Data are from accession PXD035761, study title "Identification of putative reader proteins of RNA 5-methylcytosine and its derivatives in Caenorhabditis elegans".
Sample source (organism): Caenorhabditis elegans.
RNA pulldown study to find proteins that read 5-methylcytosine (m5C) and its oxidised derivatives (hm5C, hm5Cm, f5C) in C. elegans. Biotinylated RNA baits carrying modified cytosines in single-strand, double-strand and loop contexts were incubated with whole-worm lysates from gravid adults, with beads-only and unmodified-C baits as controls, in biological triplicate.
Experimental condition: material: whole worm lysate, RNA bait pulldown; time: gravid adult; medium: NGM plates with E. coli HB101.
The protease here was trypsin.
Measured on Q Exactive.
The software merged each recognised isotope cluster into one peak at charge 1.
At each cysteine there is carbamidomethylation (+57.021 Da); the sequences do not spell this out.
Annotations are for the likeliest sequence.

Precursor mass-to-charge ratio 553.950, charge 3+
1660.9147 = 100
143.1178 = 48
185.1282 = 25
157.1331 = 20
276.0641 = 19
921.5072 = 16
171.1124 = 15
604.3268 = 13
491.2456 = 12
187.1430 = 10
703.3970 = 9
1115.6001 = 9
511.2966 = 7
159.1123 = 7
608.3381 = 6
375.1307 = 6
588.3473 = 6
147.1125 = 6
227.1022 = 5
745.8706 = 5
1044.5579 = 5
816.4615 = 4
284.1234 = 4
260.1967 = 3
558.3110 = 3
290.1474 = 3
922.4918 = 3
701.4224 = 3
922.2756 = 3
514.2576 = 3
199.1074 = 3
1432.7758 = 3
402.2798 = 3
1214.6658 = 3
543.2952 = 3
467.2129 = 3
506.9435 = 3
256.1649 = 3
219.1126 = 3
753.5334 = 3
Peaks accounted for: 143.12 (a2); 147.11 (y1); 171.11 (b2); 375.13 (internal VDC); 402.28 (y3); 558.31 (y10 2+); 588.35 (y5); 701.42 (y6); 816.46 (y7); 1044.56 (y9); 1115.60 (y10); 1214.67 (y11)
Interpretation: AVDCVADLDLADRVK (very high, 99%)
Modified residues: only the fixed ones
Elemental formula: C69H118N20O25S
Calculated monoisotopic mass: 1658.8298 Da
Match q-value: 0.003
Taxon: Caenorhabditis elegans
Order not fixed by the main ion series: A1-V2, D3-C4, D7-L8, A11-D12, R13-V14